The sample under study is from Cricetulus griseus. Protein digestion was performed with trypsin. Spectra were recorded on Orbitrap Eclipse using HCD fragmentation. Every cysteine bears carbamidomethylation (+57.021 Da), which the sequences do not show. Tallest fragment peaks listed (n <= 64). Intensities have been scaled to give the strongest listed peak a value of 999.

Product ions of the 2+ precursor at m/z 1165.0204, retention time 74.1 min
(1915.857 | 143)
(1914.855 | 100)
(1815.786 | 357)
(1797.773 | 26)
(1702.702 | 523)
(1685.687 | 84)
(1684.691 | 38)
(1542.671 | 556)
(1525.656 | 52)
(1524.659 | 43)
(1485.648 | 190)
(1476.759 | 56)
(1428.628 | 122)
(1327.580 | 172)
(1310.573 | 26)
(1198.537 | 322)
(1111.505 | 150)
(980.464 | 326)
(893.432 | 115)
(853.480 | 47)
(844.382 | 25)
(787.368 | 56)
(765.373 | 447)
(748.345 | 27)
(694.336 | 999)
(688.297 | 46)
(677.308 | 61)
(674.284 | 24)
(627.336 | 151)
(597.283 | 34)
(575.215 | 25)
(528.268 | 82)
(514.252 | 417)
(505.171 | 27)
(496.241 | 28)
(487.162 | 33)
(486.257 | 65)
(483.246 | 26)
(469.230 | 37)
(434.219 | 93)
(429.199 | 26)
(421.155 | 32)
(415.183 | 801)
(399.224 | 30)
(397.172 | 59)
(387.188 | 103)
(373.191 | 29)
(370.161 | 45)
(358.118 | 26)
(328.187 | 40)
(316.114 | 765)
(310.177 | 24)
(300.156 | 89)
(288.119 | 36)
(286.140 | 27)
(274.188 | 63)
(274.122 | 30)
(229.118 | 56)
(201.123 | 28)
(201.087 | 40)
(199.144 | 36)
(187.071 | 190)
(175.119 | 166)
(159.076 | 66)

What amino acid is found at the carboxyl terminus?
R (arginine).

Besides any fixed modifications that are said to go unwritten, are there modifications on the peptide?
Negative.

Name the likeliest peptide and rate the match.
DAEVVLCGGTESMSQAPYCVR
Reliability: 99%

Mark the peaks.
159.076,a2
175.119,y1
187.071,b2
199.144,int. VV
201.087,int. AE
201.123,int. EV-CO
229.118,int. EV
274.122,int. LC
274.188,y2
288.119,a3
300.156,int. AEV
310.177,int. EVV-H2O
316.114,b3
328.187,int. EVV
373.191,int. VLC
387.188,a4
397.172,b4-H2O
399.224,int. AEVV
415.183,b4
421.155,int. PYC
434.219,y3
486.257,a5
496.241,b5-H2O
514.252,b5
597.283,y4
627.336,b6
677.308,y5-NH3
694.336,y5
748.345,y6-NH3
765.373,y6
787.368,b7
844.382,b8
893.432,y7
980.464,y8
1111.505,y9
1198.537,y10
1327.580,y11
1428.628,y12
1485.648,y13
1524.659,y14-H2O
1525.656,y14-NH3
1542.671,y14
1684.691,y15-H2O
1685.687,y15-NH3
1702.702,y15
1797.773,y16-H2O
1815.786,y16
1914.855,y17
1915.857,y17 iso1

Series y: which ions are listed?
y1, y2, y3, y4, y5, y6, y7, y8, y9, y10, y11, y12, y13, y14, y15, y16 and y17.

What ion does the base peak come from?
The peak at m/z 694.336 is the ion y5, which here means the last 5 residues (PYCVR), charge 1+.

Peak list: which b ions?
b2, b3, b4, b5, b6, b7 and b8.